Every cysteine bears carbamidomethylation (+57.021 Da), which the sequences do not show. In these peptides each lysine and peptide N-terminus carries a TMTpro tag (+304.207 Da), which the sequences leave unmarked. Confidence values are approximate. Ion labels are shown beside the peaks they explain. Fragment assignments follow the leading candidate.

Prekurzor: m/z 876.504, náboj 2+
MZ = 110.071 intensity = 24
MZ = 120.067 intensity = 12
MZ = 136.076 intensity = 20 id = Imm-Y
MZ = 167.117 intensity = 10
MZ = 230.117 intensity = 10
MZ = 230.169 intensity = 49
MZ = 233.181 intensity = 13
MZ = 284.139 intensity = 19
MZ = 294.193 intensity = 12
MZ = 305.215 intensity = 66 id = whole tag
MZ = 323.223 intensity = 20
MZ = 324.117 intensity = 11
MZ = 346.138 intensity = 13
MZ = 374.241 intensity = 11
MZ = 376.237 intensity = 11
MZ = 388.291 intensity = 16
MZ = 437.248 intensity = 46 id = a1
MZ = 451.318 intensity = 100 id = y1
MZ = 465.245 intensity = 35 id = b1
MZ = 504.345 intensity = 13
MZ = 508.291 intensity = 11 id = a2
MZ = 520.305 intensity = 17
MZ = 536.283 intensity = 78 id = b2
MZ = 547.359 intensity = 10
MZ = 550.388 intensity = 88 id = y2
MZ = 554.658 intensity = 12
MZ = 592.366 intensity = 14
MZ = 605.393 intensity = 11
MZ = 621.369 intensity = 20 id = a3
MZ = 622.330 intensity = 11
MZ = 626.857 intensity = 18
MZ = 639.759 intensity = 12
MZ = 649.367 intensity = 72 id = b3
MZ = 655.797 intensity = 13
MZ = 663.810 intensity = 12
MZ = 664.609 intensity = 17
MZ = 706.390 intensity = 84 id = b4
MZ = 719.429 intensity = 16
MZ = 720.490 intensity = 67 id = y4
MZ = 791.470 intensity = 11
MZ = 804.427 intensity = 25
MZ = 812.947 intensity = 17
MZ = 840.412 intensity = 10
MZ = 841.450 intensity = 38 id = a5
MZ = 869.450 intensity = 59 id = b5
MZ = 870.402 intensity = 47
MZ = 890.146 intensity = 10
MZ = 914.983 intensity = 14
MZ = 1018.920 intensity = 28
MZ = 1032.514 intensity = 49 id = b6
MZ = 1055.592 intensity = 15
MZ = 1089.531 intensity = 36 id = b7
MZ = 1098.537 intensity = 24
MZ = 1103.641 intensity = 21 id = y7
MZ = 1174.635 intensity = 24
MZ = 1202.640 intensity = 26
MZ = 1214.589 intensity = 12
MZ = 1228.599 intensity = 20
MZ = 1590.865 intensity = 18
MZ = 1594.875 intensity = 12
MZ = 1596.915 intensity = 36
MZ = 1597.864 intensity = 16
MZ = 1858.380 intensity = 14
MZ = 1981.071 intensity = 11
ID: CALGYYGIVK
P(correct): 0.99
Lower-ranked matches: none close
Elemental formula: C69[13C]14H132N14[15N]4O20S | Theoretical neutral mass: 1750.9937 Da | Bond coverage: 9 of 9 | Source protein: Laminin subunit alpha-2 (LAMA2, P24043) | Residues the ladder does not order: none

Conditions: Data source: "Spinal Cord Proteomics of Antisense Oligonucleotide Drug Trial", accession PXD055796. Taxon: Homo sapiens. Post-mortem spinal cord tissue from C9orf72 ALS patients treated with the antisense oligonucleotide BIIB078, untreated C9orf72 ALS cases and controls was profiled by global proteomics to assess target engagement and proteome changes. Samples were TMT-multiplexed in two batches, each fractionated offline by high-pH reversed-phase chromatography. Conditions of this sample: run type: fraction series; material: spinal cord tissue; extract: high-pH reversed-phase peptide fraction; fraction: 24. enzyme=trypsin. Run on Orbitrap Astral, fragmented with HCD.